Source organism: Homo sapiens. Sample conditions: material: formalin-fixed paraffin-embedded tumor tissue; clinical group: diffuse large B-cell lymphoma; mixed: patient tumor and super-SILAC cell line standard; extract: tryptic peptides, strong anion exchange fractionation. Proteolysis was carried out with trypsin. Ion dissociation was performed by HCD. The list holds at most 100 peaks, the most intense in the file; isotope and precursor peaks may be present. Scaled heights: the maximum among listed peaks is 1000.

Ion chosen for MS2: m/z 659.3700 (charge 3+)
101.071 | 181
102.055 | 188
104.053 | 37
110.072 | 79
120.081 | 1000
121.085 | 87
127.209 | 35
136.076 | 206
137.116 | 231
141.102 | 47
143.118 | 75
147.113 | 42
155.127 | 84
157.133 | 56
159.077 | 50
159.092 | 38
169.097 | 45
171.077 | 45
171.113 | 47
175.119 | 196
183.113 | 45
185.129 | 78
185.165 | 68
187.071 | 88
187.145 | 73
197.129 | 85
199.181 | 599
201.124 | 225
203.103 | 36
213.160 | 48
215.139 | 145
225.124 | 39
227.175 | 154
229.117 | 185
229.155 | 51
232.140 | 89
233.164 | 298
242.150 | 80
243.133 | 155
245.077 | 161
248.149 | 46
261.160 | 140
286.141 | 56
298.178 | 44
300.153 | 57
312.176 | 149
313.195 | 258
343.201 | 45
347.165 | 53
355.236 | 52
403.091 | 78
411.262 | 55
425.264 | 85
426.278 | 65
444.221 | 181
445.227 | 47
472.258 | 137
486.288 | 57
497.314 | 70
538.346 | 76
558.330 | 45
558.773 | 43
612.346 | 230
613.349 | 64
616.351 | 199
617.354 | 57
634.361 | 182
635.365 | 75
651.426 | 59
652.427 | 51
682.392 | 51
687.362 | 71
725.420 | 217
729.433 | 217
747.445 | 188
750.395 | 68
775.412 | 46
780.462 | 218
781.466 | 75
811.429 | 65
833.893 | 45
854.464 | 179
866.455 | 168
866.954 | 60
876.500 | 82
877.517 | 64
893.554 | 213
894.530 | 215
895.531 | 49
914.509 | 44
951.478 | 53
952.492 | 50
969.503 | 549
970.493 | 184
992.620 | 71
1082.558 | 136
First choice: LLQAGEENQVLELLIHR selected as M+1
Reliability: probable
Close rivals: n/a
Modified residues: none
Elemental formula: C87H147N25O27
Monoisotopic mass: 1974.0898 Da
Explained intensity: 29%
Bond coverage: 12 of 16
From protein: Mediator of RNA polymerase II transcription subunit 4 (MED4, Q9NPJ6)
Order not fixed by the main ion series: G5-E6, E7-Q9
Labelled peaks: y1 = 175.119 | y2 = 312.176 | y3 = 425.264 | y4 = 538.346 | y5 = 651.426 | y6 = 780.462 | y7 = 893.554 | y8 = 992.620 | y11^2+ = 682.392 | y13^2+ = 775.412 | b2 = 227.175 | b3 = 355.236 | b4 = 426.278 | b6 = 612.346 | b10 = 1082.558 | y4-NH3^2+ = 261.160 | y15-NH3^2+ = 866.455 | a2 = 199.181 | imm Q = 101.071 | imm E = 102.055 | imm H = 110.072 | b6 isotope = 613.349 | y5 isotope = 652.427 | y6 isotope = 781.466 | y15-NH3^2+ isotope = 866.954